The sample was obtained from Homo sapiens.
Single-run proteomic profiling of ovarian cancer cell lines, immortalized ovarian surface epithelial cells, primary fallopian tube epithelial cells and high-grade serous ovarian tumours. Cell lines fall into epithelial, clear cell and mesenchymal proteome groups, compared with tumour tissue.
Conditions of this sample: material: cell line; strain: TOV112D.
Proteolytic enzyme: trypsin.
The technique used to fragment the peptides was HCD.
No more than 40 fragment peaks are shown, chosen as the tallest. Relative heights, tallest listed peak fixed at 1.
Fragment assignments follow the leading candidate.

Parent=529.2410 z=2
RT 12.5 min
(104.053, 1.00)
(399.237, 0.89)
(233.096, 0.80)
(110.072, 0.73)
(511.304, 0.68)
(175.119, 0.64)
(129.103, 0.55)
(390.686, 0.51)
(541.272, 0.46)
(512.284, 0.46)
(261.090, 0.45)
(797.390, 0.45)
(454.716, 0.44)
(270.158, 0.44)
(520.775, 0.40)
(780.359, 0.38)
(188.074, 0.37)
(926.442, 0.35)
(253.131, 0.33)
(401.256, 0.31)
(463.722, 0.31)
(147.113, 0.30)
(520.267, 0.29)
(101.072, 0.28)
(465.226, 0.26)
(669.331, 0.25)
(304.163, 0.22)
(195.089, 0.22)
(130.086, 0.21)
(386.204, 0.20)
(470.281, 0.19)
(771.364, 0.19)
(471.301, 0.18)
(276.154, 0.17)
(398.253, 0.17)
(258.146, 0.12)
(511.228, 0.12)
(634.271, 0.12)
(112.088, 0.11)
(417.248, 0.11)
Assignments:
m/z 147.113: y1
m/z 276.154: y2
m/z 541.272: y4
m/z 669.331: y5
m/z 797.390: y6
m/z 926.442: y7
m/z 463.722: y7^2
m/z 261.090: b2
m/z 129.103: y1-18
m/z 130.086: y1-17
m/z 258.146: y2-18
m/z 386.204: y3-18
m/z 780.359: y6-17
m/z 390.686: y6-17^2
m/z 454.716: y7-18^2
m/z 233.096: a2
m/z 101.072: imm(Q)
m/z 104.053: imm(M)
m/z 110.072: imm(H)
Proposed sequence: MEQQHQEK
Estimated probability: 99%
Modifications: none
Calculated mass: 1056.4658 Da
Mass error: +1.5 ppm
Intensity explained: 54%
Bonds covered: 6 of 7
Observed mass: 1056.467 Da